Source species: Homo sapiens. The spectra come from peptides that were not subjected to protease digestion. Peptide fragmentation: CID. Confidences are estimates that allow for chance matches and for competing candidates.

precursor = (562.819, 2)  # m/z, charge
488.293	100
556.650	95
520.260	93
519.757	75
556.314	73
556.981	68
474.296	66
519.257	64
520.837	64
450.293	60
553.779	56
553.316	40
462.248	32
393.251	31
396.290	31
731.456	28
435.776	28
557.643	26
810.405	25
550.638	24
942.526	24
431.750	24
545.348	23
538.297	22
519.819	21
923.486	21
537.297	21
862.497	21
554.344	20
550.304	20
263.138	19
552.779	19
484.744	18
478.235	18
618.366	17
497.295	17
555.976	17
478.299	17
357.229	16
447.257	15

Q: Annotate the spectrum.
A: 263.138 = y2, 618.366 = b5, 731.456 = b6, 862.497 = b7, 431.750 = b7^2, 488.293 = b8^2, 357.229 = b6-H2O^2

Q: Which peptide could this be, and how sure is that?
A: LRYGKIMIM [95%]

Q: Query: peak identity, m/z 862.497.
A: The peak at m/z 862.497 comes from b7, that is, the first 7 residues (LRYGKIM), charge 1+.

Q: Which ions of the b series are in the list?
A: b5, b6, b7 and b8.

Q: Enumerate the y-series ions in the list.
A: y2.

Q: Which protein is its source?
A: DNA topoisomerase 2-alpha (TOP2A, P11388), residues 531 to 539 (shared; other genes: 1).